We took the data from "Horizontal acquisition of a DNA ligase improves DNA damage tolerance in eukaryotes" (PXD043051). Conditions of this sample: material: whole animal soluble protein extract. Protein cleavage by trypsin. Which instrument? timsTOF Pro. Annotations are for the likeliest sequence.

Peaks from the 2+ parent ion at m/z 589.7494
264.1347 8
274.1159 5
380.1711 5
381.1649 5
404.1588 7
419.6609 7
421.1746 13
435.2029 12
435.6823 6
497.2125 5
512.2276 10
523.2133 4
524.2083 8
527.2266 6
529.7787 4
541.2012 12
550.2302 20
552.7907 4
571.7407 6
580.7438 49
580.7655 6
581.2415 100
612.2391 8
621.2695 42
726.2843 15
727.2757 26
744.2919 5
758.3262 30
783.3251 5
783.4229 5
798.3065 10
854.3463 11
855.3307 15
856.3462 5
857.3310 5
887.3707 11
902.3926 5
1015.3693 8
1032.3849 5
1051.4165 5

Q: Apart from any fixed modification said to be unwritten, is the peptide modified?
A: Yes. On the peptide: carbamidomethylation on C9.

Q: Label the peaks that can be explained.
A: y4 (435.2029); y5 (550.2302); y6 (621.2695); y7 (758.3262); y8 (887.3707); b3 (421.1746); b6 (744.2919); b9 (1032.3849); b2-18 (274.1159); b4-17 (541.2012); b5-17 (612.2391); b6-18 (726.2843); b6-17 (727.2757); b7-17 (798.3065); b8-18 (854.3463); b8-17 (855.3307); a2 (264.1347); parent-18^2 (580.7438); parent-17^2 (581.2415)

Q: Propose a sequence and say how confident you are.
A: QYEHADAGC[+57.0215]K - very strong